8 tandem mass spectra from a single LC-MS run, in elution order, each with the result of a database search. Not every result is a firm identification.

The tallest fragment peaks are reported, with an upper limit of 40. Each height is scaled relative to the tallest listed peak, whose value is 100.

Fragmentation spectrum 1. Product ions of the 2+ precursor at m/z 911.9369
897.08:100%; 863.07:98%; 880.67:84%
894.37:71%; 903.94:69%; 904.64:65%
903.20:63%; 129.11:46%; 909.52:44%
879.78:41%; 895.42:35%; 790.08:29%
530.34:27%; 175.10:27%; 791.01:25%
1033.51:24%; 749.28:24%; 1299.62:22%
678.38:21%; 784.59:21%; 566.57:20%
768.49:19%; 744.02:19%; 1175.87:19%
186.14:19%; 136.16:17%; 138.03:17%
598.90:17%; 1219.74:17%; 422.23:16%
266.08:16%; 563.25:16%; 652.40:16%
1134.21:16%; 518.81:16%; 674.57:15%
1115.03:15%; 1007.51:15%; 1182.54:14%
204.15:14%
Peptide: LKEQYQDLQM[Oxidation]PEER - highly likely, 85% / anything else - less likely, 15%
PTMs: oxidation on M10; Monoisotopic mass: 1821.8567 Da; Precursor mass error: +1.4 ppm; Share of listed intensity explained: 12%; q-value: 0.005; Source protein: Plakophilin-2 (Pkp2, Q9CQ73)
Explained peaks:
897.08:100% unassigned; 863.07:98% unassigned; 880.67:84% unassigned
894.37:71% unassigned; 903.94:69% unassigned; 904.64:65% unassigned
903.20:63% precursor-18^2; 129.11:46% unassigned; 909.52:44% unassigned
879.78:41% unassigned; 895.42:35% unassigned; 790.08:29% unassigned
530.34:27% y4; 175.10:27% y1; 791.01:25% unassigned
1033.51:24% y8; 749.28:24% unassigned; 1299.62:22% unassigned
678.38:21% unassigned; 784.59:21% unassigned; 566.57:20% unassigned
768.49:19% unassigned; 744.02:19% unassigned; 1175.87:19% unassigned
186.14:19% unassigned; 136.16:17% Imm-Y; 138.03:17% unassigned
598.90:17% unassigned; 1219.74:17% unassigned; 422.23:16% unassigned
266.08:16% unassigned; 563.25:16% unassigned; 652.40:16% unassigned
1134.21:16% unassigned; 518.81:16% unassigned; 674.57:15% unassigned
1115.03:15% unassigned; 1007.51:15% unassigned; 1182.54:14% unassigned
204.15:14% unassigned

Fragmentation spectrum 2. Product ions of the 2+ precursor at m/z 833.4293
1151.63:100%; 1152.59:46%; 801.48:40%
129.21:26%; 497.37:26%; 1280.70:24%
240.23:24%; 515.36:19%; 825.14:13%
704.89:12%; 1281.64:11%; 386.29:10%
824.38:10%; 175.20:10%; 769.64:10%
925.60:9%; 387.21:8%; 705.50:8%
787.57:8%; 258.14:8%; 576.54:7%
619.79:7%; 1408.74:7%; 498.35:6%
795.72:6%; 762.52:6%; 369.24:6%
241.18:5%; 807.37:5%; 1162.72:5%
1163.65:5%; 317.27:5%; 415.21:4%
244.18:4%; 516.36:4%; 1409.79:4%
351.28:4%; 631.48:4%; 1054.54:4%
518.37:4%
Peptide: KEKEPEYMLLTER - almost certain, 99%
PTMs: none; Monoisotopic mass: 1664.8444 Da; Precursor mass error: -0.2 ppm; Share of listed intensity explained: 70%; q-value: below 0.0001; Source protein: Double-stranded RNA-binding protein Staufen homolog 1 (Stau1, Q9Z108)
Explained peaks:
1151.63:100% y9; 1152.59:46% y9 iso1; 801.48:40% unassigned
129.21:26% unassigned; 497.37:26% b4-18; 1280.70:24% y10
240.23:24% b2-18; 515.36:19% b4; 825.14:13% unassigned
704.89:12% y11^2; 1281.64:11% y10 iso1; 386.29:10% b3
824.38:10% precursor-18^2; 175.20:10% y1; 769.64:10% y12^2
925.60:9% y7; 387.21:8% unassigned; 705.50:8% unassigned
787.57:8% unassigned; 258.14:8% b2; 576.54:7% y9^2
619.79:7% unassigned; 1408.74:7% y11; 498.35:6% unassigned
795.72:6% unassigned; 762.52:6% y6; 369.24:6% b3-17
241.18:5% unassigned; 807.37:5% unassigned; 1162.72:5% unassigned
1163.65:5% unassigned; 317.27:5% unassigned; 415.21:4% unassigned
244.18:4% unassigned; 516.36:4% b4 iso1; 1409.79:4% y11 iso1
351.28:4% unassigned; 631.48:4% y5; 1054.54:4% y8
518.37:4% y4

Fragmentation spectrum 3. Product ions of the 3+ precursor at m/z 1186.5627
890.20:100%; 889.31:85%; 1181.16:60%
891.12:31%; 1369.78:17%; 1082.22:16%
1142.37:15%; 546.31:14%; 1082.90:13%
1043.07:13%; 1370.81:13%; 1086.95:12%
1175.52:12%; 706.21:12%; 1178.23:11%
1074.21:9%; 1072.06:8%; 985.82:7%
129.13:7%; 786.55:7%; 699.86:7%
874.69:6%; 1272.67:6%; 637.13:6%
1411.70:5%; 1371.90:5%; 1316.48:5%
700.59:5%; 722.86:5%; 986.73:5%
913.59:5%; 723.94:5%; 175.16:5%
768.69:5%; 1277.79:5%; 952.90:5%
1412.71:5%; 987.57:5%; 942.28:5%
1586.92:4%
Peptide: SEQSHTEQSGIHVDLVSSPKPCVQASSTSTSTSR - about even, 60% / anything else - about even, 40%
Explained peaks:
890.20:100% unassigned; 889.31:85% unassigned; 1181.16:60% unassigned
891.12:31% unassigned; 1369.78:17% unassigned; 1082.22:16% unassigned
1142.37:15% unassigned; 546.31:14% unassigned; 1082.90:13% unassigned
1043.07:13% y30^3; 1370.81:13% unassigned; 1086.95:12% unassigned
1175.52:12% unassigned; 706.21:12% y14^2; 1178.23:11% unassigned
1074.21:9% b20^2; 1072.06:8% y31^3; 985.82:7% unassigned
129.13:7% unassigned; 786.55:7% unassigned; 699.86:7% unassigned
874.69:6% b16^2; 1272.67:6% y25^2; 637.13:6% unassigned
1411.70:5% y14; 1371.90:5% unassigned; 1316.48:5% y26^2
700.59:5% unassigned; 722.86:5% unassigned; 986.73:5% unassigned
913.59:5% y9; 723.94:5% unassigned; 175.16:5% y1
768.69:5% b14^2; 1277.79:5% unassigned; 952.90:5% unassigned
1412.71:5% y14 iso1; 987.57:5% unassigned; 942.28:5% unassigned
1586.92:4% unassigned

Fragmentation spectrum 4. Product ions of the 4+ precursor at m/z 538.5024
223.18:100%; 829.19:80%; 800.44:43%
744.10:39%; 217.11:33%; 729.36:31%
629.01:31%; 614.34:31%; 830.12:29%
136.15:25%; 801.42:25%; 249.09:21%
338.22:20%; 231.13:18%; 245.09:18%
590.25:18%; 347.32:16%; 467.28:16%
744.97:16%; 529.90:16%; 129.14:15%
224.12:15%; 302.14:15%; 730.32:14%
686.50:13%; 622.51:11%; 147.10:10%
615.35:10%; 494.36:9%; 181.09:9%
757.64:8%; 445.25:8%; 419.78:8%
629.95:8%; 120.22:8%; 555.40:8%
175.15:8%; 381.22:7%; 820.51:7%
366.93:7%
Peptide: SYDEGLDDYREDAKLSFK - almost certain, 99%
PTMs: none; Monoisotopic mass: 2149.9804 Da; Precursor mass error: +0.0 ppm; Share of listed intensity explained: 55%; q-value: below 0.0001; Source protein: Rho GTPase-activating protein 21 (Arhgap21, Q6DFV3)
Explained peaks:
223.18:100% a2; 829.19:80% y14^2; 800.44:43% y13^2
744.10:39% y12^2; 217.11:33% unassigned; 729.36:31% unassigned
629.01:31% y10^2; 614.34:31% unassigned; 830.12:29% unassigned
136.15:25% Imm-Y; 801.42:25% unassigned; 249.09:21% unassigned
338.22:20% a3; 231.13:18% unassigned; 245.09:18% unassigned
590.25:18% unassigned; 347.32:16% y6^2; 467.28:16% unassigned
744.97:16% unassigned; 529.90:16% b9^2; 129.14:15% y1-18
224.12:15% unassigned; 302.14:15% unassigned; 730.32:14% unassigned
686.50:13% y11^2; 622.51:11% y5; 147.10:10% y1
615.35:10% unassigned; 494.36:9% y4; 181.09:9% unassigned
757.64:8% unassigned; 445.25:8% unassigned; 419.78:8% y10^3
629.95:8% unassigned; 120.22:8% Imm-F; 555.40:8% unassigned
175.15:8% unassigned; 381.22:7% y3; 820.51:7% unassigned
366.93:7% unassigned

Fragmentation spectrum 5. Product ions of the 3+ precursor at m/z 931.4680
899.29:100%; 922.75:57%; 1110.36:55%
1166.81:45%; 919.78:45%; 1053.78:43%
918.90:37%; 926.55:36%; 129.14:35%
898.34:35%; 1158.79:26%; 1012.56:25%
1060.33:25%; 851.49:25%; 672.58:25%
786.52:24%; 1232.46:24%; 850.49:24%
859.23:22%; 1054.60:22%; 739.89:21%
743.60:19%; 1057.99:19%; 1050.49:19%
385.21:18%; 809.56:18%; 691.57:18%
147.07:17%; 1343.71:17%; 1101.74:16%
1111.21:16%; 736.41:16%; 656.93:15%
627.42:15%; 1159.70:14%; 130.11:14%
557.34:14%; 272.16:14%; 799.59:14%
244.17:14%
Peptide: AGSNMLLIGVHGPTTPCEEVSMKHVGK - highly likely, 90%
PTMs: none; Monoisotopic mass: 2791.3819 Da; Precursor mass error: +0.1 ppm; Share of listed intensity explained: 34%; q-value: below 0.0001; Source protein: Filamin-B (Flnb, Q80X90)
Explained peaks:
899.29:100% unassigned; 922.75:57% unassigned; 1110.36:55% y21^2
1166.81:45% y22^2; 919.78:45% unassigned; 1053.78:43% y20^2
918.90:37% y17^2; 926.55:36% unassigned; 129.14:35% b2 or y1-18
898.34:35% unassigned; 1158.79:26% unassigned; 1012.56:25% unassigned
1060.33:25% unassigned; 851.49:25% unassigned; 672.58:25% y12^2
786.52:24% y7; 1232.46:24% y23^2; 850.49:24% y16^2
859.23:22% unassigned; 1054.60:22% unassigned; 739.89:21% unassigned
743.60:19% unassigned; 1057.99:19% unassigned; 1050.49:19% unassigned
385.21:18% unassigned; 809.56:18% unassigned; 691.57:18% unassigned
147.07:17% y1; 1343.71:17% y12; 1101.74:16% unassigned
1111.21:16% unassigned; 736.41:16% unassigned; 656.93:15% unassigned
627.42:15% unassigned; 1159.70:14% unassigned; 130.11:14% unassigned
557.34:14% b6-17; 272.16:14% unassigned; 799.59:14% unassigned
244.17:14% unassigned

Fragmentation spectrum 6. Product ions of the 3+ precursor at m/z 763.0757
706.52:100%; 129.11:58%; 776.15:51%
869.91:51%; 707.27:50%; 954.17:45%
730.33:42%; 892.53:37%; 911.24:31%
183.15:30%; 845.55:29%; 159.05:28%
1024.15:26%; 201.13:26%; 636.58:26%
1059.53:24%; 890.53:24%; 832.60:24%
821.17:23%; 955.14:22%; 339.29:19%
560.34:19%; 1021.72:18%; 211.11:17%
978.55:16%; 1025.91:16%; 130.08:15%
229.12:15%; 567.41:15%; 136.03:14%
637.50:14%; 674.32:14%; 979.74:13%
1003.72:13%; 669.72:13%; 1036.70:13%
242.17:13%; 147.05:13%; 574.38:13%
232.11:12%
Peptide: VAPLKDLPINDEHVTAGPSWK - highly likely, 90%
PTMs: none; Monoisotopic mass: 2286.2008 Da; Precursor mass error: +1.9 ppm; Share of listed intensity explained: 45%; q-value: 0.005; Source protein: Cyclin-A2 (Ccna2, P51943)
Explained peaks:
706.52:100% y19^3; 129.11:58% y1-18; 776.15:51% y14^2
869.91:51% unassigned; 707.27:50% unassigned; 954.17:45% y17^2
730.33:42% y20^3; 892.53:37% unassigned; 911.24:31% unassigned
183.15:30% unassigned; 845.55:29% y8; 159.05:28% Imm-W
1024.15:26% unassigned; 201.13:26% unassigned; 636.58:26% y17^3
1059.53:24% y19^2; 890.53:24% unassigned; 832.60:24% y15^2
821.17:23% unassigned; 955.14:22% unassigned; 339.29:19% unassigned
560.34:19% unassigned; 1021.72:18% unassigned; 211.11:17% unassigned
978.55:16% unassigned; 1025.91:16% unassigned; 130.08:15% unassigned
229.12:15% unassigned; 567.41:15% unassigned; 136.03:14% unassigned
637.50:14% unassigned; 674.32:14% y18^3; 979.74:13% unassigned
1003.72:13% unassigned; 669.72:13% unassigned; 1036.70:13% unassigned
242.17:13% unassigned; 147.05:13% y1; 574.38:13% y5
232.11:12% unassigned

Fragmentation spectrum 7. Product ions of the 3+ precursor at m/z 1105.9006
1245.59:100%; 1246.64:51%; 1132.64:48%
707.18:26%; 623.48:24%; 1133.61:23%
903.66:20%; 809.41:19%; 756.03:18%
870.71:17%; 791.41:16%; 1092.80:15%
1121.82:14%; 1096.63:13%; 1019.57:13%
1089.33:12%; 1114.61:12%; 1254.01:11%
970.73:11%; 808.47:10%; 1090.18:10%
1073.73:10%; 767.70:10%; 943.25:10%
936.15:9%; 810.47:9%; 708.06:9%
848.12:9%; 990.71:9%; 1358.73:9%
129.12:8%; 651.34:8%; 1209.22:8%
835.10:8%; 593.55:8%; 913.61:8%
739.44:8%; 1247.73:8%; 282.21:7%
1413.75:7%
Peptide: EHQGQASAPLLPTTPASALSLPASTTSASSTHAK - highly likely, 90%
PTMs: none; Monoisotopic mass: 3314.6743 Da; Precursor mass error: +1.7 ppm; Share of listed intensity explained: 64%; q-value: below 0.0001; Source protein: Angiomotin-like protein 1 (Amotl1, Q9D4H4)
Explained peaks:
1245.59:100% y13; 1246.64:51% y13 iso1; 1132.64:48% b11
707.18:26% unassigned; 623.48:24% unassigned; 1133.61:23% b11 iso1
903.66:20% unassigned; 809.41:19% b8; 756.03:18% unassigned
870.71:17% b18-18^2; 791.41:16% b8-18; 1092.80:15% y23^2
1121.82:14% unassigned; 1096.63:13% unassigned; 1019.57:13% b10
1089.33:12% unassigned; 1114.61:12% b11-18; 1254.01:11% y26^2
970.73:11% b20-18^2; 808.47:10% unassigned; 1090.18:10% unassigned
1073.73:10% unassigned; 767.70:10% unassigned; 943.25:10% y20^2
936.15:9% b19^2; 810.47:9% b8 iso1; 708.06:9% unassigned
848.12:9% unassigned; 990.71:9% y10; 1358.73:9% y14
129.12:8% y1-18; 651.34:8% b6; 1209.22:8% unassigned
835.10:8% b17-18^2; 593.55:8% unassigned; 913.61:8% unassigned
739.44:8% unassigned; 1247.73:8% unassigned; 282.21:7% unassigned
1413.75:7% b14-18

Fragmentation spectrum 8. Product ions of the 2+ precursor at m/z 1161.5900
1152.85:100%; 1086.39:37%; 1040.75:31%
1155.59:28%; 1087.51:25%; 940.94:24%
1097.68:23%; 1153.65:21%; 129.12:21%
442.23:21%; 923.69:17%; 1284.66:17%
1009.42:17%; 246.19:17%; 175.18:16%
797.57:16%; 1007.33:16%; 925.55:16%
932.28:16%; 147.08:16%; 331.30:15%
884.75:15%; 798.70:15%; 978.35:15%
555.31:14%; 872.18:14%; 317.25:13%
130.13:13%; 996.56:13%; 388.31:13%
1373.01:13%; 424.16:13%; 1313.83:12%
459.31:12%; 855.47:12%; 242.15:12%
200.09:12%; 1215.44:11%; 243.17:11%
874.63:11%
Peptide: EIAQLKNQLEESEFTCAAAVK - almost certain, 99%
PTMs: none; Monoisotopic mass: 2321.1573 Da; Precursor mass error: +3.5 ppm; Share of listed intensity explained: 55%; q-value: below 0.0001; Source protein: Unconventional myosin-XVIIIa (Myo18a, Q9JMH9)
Explained peaks:
1152.85:100% precursor-18^2; 1086.39:37% unassigned; 1040.75:31% y19^2
1155.59:28% y11; 1087.51:25% unassigned; 940.94:24% y17^2
1097.68:23% unassigned; 1153.65:21% unassigned; 129.12:21% y1-18
442.23:21% b4; 923.69:17% unassigned; 1284.66:17% y12
1009.42:17% y10-17; 246.19:17% y2; 175.18:16% unassigned
797.57:16% b7; 1007.33:16% unassigned; 925.55:16% b8
932.28:16% unassigned; 147.08:16% y1; 331.30:15% unassigned
884.75:15% y16^2; 798.70:15% unassigned; 978.35:15% unassigned
555.31:14% b5; 872.18:14% unassigned; 317.25:13% y3
130.13:13% unassigned; 996.56:13% unassigned; 388.31:13% y4
1373.01:13% unassigned; 424.16:13% b4-18; 1313.83:12% unassigned
459.31:12% y5; 855.47:12% unassigned; 242.15:12% unassigned
200.09:12% unassigned; 1215.44:11% unassigned; 243.17:11% b2
874.63:11% unassigned

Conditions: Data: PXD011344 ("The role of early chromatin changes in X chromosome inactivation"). Material from Mus musculus was analysed. Nuclear extracts, anti-FLAG M2 magnetic bead IP, on-bead trypsin/LysC digestion, C18 StageTip desalting; nano-LC on 50 cm C18 column, 100 min gradient, Orbitrap Fusion with HCD fragmentation and ion trap MS2; label-free quantification. Sample conditions: strain: TX1072 female embryonic stem cell line or derived clone; material: embryonic stem cell nuclear extract; extract: anti-FLAG immunoprecipitation, on-bead digest. Proteins were proteolysed with trypsin. Instrument: Orbitrap Fusion (fragmentation by HCD). Low-resolution MS/MS; allow 0.5 m/z on fragment masses.